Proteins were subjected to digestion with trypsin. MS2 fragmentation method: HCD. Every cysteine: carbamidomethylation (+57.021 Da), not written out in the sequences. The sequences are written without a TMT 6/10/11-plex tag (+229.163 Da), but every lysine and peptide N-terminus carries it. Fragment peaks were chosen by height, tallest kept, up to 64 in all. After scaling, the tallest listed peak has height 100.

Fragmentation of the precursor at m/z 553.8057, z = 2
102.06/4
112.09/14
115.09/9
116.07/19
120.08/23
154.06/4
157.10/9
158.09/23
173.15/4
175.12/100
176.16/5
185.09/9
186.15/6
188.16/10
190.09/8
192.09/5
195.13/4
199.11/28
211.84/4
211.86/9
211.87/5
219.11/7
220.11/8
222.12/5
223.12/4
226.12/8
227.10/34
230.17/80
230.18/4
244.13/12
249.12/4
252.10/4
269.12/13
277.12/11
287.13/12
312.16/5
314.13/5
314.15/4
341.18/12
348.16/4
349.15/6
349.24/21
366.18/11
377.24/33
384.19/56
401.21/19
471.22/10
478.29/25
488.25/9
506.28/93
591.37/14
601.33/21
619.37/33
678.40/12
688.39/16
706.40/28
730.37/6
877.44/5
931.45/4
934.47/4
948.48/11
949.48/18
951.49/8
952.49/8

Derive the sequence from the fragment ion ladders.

Precursor m/z = 553.8057, charge = 2+, neutral mass = 1105.597 Da.

Reading the y ions from the C-terminus, with water plus a proton (19.018) as the start:
y1 175.12: +156.10 = R
y3 401.21: +226.09 = a gap that may be E + P (this step gives no order)
y4 488.25: +87.04 = S
y5 601.33: +113.08 = L/I
y6 730.37: +129.04 = E
The whole peptide (MH+) lies 376.23 above the last y ion, matching F with the terminal +229.16

b ions: N-terminus first, starting mass one proton (1.007):
b1 377.24: +376.23 = F with the terminal +229.16
b2 506.28: +129.04 = E
b3 619.37: +113.09 = L/I
b4 706.40: +87.03 = S
Delta (MH+ - H2O - last b): 382.19 = residues left unassigned

From these steps alone: FELS<226.09>R. I and L are not distinguished.

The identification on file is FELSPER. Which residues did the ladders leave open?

- PE: calculated 226.095, observed 226.09
The peptide's calculated mass is 1105.597 Da.

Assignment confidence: very high
Ion assignments: 175.12: y1; 401.21: y3; 488.25: y4; 601.33: y5; 730.37: y6; 377.24: b1; 506.28: b2; 619.37: b3; 706.40: b4; 158.09: y1-NH3; 287.13: y2-NH3; 384.19: y3-NH3; 471.22: y4-NH3; 688.39: b4-H2O; 349.24: a1; 478.29: a2; 591.37: a3; 678.40: a4; 157.10: int(SP-CO); 185.09: int(SP); 199.11: int(PE-CO); 227.10: int(PE); 314.13: int(SPE); 102.06: imm. E; 112.09: imm. R-NH3; 120.08: imm. F; 230.17: whole tag